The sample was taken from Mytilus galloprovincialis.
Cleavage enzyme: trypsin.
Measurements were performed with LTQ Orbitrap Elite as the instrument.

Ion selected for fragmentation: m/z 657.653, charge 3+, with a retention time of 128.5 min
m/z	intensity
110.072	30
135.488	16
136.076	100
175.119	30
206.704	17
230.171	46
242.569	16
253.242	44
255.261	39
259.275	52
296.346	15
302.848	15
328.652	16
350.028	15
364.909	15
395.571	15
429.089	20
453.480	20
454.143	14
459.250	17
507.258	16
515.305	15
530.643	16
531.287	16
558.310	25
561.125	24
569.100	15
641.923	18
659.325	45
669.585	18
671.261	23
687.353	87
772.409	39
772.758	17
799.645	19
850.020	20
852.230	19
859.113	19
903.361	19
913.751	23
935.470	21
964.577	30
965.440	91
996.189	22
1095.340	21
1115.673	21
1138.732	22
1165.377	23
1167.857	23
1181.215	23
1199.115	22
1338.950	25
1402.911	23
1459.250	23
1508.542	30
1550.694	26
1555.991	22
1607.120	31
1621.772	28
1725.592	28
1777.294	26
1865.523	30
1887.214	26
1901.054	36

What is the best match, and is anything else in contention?
(+229.16)-AQEEYDAYIAEHFR
ID confidence: 99%
Other possibilities: -

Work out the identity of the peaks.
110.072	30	H immonium
135.488	16	none
136.076	100	Y immonium
175.119	30	y1
206.704	17	none
230.171	46	intact tag
242.569	16	none
253.242	44	none
255.261	39	none
259.275	52	none
296.346	15	none
302.848	15	none
328.652	16	none
350.028	15	none
364.909	15	none
395.571	15	none
429.089	20	none
453.480	20	none
454.143	14	none
459.250	17	y3
507.258	16	none
515.305	15	none
530.643	16	none
531.287	16	none
558.310	25	b3
561.125	24	none
569.100	15	none
641.923	18	none
659.325	45	y5
669.585	18	none
671.261	23	none
687.353	87	b4
772.409	39	y6
772.758	17	none
799.645	19	none
850.020	20	none
852.230	19	none
859.113	19	none
903.361	19	none
913.751	23	none
935.470	21	y7
964.577	30	none
965.440	91	b6
996.189	22	none
1095.340	21	none
1115.673	21	none
1138.732	22	none
1165.377	23	none
1167.857	23	none
1181.215	23	none
1199.115	22	none
1338.950	25	none
1402.911	23	none
1459.250	23	none
1508.542	30	none
1550.694	26	none
1555.991	22	none
1607.120	31	none
1621.772	28	none
1725.592	28	none
1777.294	26	none
1865.523	30	none
1887.214	26	none
1901.054	36	none

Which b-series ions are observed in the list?
b3, b4 and b6.